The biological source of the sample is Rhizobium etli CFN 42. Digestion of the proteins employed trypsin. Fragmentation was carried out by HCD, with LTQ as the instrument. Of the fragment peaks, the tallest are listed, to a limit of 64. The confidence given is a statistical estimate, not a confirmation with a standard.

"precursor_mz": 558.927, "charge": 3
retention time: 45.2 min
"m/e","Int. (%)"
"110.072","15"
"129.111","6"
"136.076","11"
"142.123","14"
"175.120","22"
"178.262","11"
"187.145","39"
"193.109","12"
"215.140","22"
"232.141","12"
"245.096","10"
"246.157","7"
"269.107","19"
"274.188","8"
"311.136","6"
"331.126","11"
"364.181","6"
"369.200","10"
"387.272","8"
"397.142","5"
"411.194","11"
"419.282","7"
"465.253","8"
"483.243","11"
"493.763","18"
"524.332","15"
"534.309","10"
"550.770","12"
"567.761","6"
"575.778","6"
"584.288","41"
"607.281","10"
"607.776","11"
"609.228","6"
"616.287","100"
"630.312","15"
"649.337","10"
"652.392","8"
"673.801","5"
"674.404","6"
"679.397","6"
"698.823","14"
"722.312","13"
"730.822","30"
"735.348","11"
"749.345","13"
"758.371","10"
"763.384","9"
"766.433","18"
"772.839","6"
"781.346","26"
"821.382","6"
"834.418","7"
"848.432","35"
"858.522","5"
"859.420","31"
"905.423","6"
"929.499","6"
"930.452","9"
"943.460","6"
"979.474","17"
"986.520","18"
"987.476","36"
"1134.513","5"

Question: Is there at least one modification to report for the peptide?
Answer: Yep: oxidation on M7.

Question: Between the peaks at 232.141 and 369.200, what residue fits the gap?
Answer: The gap amounts to 137.059; the matching residue is histidine (H) at residue mass 137.059.

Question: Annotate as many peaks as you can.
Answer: 175.120 = y1; 232.141 = y2; 369.200 = y3; 483.243 = y4; 630.312 = y5; 758.371 = y6; 859.420 = y7; 930.452 = y8; 987.476 = y9; 1134.513 = y10; 567.761 = y10^2; 616.287 = y11^2; 673.801 = y12^2; 730.822 = y14^2; 781.346 = y15^2; 215.140 = b2; 584.288 = y11-64^2; 607.281 = y11-18^2; 607.776 = y11-17^2; 698.823 = y14-64^2; 749.345 = y15-64^2; 772.839 = y15-17^2; 187.145 = a2; 245.096 = int. PM(ox); 331.126 = int. TGGD; 110.072 = immonium H

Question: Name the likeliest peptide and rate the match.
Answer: ITGGDPM(ox)GATQFNHGR (0.99)
Probable second peptide in the scan: MGYNQHLVR, 2+, precursor 559.28. Ions: 274.188 = y2; 387.272 = y3; 524.332 = y4; 652.392 = y5; 766.433 = y6; 929.499 = y7; 986.520 = y8